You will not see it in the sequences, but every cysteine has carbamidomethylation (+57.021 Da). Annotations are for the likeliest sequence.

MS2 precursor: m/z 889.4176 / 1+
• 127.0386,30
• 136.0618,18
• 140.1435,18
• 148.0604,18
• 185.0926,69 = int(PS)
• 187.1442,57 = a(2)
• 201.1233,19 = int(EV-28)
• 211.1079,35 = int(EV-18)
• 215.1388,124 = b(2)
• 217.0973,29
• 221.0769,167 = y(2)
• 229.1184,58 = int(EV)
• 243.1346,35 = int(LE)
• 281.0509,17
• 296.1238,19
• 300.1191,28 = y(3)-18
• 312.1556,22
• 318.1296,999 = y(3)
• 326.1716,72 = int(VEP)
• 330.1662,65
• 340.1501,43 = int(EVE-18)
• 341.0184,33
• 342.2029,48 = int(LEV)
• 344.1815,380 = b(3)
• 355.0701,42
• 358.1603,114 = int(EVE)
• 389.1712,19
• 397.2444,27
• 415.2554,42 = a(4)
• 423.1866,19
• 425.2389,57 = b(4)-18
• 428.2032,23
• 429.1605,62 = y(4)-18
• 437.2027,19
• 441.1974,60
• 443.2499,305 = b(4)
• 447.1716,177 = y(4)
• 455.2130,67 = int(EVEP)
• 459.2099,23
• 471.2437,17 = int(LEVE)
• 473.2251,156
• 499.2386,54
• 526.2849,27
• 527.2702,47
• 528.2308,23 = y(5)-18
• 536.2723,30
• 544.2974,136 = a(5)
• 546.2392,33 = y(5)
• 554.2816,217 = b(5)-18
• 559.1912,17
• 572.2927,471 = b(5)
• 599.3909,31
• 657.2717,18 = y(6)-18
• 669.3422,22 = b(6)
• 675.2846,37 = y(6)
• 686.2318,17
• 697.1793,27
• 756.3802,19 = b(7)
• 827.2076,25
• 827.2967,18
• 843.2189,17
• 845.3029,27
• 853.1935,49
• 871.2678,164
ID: TLEVEPSD (confident)
PTMs: none
Chemical formula: C37H60N8O17
Calculated mass: 888.4076 Da
Intensity explained: 77%
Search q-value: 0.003

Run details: The material is from Homo sapiens. Conditions of this sample: strain: A375; material: melanoma cells; genotype: wild type; extract: MHC class I immunopeptides (mild acid elution); method: Orbitrap Astral, data dependent acquisition. Enzyme field: none; sample not digested. Fragmentation = HCD.